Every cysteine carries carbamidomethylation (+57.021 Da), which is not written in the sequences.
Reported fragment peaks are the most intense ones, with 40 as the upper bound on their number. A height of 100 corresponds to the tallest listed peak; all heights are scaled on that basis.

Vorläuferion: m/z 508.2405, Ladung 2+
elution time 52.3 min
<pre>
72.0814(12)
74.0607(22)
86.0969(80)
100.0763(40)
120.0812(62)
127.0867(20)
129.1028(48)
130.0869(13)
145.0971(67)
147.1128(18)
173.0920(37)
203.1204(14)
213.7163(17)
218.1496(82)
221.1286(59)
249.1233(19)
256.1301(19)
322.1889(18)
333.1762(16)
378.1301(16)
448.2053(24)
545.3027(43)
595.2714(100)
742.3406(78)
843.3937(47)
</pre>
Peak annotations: 74.0607 -> immonium T, 120.0812 -> immonium F, 129.1028 -> y1-H2O, 130.0869 -> y1-NH3, 145.0971 -> a2, 147.1128 -> y1, 173.0920 -> b2, 218.1496 -> y2, 221.1286 -> internal TF-CO, 249.1233 -> internal TF, 256.1301 -> b3-H2O, 333.1762 -> y3, 378.1301 -> internal FDD, 448.2053 -> y4, 595.2714 -> y5, 742.3406 -> y6, 843.3937 -> y7
Leading candidate: ATTFFDDAK (confidence 99%)
Modifications: none; Monoisotopic mass: 1014.4658 Da; Stretches of unproven order: A1-T2

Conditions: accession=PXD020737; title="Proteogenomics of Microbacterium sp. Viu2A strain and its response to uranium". Taxonomy: Microbacterium sp. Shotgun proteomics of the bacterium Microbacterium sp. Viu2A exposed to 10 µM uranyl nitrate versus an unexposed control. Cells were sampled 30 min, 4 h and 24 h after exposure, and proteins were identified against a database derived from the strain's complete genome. Conditions of this sample: strain: Viu2A. The digesting enzyme was trypsin. Spectra from Q Exactive HF.